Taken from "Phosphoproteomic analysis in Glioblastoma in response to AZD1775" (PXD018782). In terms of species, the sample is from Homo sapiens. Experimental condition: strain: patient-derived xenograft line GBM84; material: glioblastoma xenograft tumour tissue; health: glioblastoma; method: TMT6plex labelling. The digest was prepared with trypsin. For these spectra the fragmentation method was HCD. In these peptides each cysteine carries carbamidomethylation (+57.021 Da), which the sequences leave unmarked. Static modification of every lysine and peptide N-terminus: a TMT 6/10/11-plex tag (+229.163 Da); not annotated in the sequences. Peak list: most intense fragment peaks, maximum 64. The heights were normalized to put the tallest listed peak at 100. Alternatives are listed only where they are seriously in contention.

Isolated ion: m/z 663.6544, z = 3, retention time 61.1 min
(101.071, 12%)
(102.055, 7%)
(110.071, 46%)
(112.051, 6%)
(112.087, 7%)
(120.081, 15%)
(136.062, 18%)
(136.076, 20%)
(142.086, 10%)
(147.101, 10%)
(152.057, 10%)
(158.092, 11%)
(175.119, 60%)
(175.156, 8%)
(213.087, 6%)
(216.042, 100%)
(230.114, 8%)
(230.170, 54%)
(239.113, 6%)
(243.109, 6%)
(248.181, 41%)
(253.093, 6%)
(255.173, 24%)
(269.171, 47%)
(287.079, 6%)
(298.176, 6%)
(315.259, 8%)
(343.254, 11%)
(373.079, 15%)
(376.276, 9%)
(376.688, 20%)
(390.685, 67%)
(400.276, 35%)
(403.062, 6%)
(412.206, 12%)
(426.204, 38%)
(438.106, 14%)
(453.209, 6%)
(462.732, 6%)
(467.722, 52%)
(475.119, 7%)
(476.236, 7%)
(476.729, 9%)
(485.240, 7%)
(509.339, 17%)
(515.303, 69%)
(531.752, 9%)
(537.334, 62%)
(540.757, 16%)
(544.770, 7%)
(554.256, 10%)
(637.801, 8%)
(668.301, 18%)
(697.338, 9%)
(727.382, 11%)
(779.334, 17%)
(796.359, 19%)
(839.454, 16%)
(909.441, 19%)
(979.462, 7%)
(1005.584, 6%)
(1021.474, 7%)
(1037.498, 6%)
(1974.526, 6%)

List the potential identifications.
LGHY[+79.9663]ATQLQNTYDR, firm, 99%

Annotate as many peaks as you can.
[(216.042, "imm(Y(ph))"), (390.685, "b4++"), (537.334, "b3"), (175.119, "y1"), (230.170, "cleaved tag"), (467.722, "b6-H2O++"), (269.171, "b3++"), (110.071, "imm(H)"), (426.204, "b5++"), (400.276, "b2"), (136.076, "imm(Y)"), (796.359, "y6"), (909.441, "y7"), (668.301, "y5"), (509.339, "a3"), (779.334, "y6-NH3"), (540.757, "b7++"), (101.071, "imm(Q)"), (158.092, "y1-NH3"), (343.254, "b1"), (554.256, "y4"), (476.729, "b6++"), (531.752, "b7-H2O++"), (315.259, "a1"), (230.114, "internal TQ"), (112.087, "imm(R-NH3)"), (243.109, "internal QN"), (453.209, "y3"), (1037.498, "y8")]

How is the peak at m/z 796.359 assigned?
mz=796.359; ion=y6; description=the last 6 residues (QNTYDR), charge 1+

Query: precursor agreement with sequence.
We calculate m/z 663.6525, so the error is +2.9 ppm.